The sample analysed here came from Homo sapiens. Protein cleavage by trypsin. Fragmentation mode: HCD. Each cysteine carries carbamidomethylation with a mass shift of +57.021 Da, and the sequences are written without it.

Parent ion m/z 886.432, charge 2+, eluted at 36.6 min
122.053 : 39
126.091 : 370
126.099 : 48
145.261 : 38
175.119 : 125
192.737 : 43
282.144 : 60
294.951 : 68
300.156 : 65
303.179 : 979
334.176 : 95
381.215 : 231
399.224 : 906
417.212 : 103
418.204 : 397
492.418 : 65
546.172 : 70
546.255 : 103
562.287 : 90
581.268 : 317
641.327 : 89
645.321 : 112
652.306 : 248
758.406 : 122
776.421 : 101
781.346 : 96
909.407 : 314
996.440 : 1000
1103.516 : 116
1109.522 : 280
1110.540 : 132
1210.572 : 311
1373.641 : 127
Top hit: [Acetyl]-VEKYTISQEAYDQR - very strong
Mods: acetylation on the N-terminus | Molecular formula: C77H118N20O28 | Backbone bonds with an ion: 11 of 13 | Protein: Tubulin-folding cofactor B (TBCB, Q99426) | Residues: 104-117 | Protein's organism: Homo sapiens | Residues whose order the peaks leave open: V1-K3
Peak identities:
* 175.119 = y1
* 303.179 = y2
* 418.204 = y3
* 581.268 = y4
* 652.306 = y5
* 781.346 = y6
* 909.407 = y7
* 996.440 = y8
* 1109.522 = y9
* 1210.572 = y10
* 1373.641 = y11
* 399.224 = b3
* 562.287 = b4
* 776.421 = b6
* 546.255 = y9-H2O++
* 381.215 = b3-H2O
* 645.321 = b5-H2O
* 758.406 = b6-H2O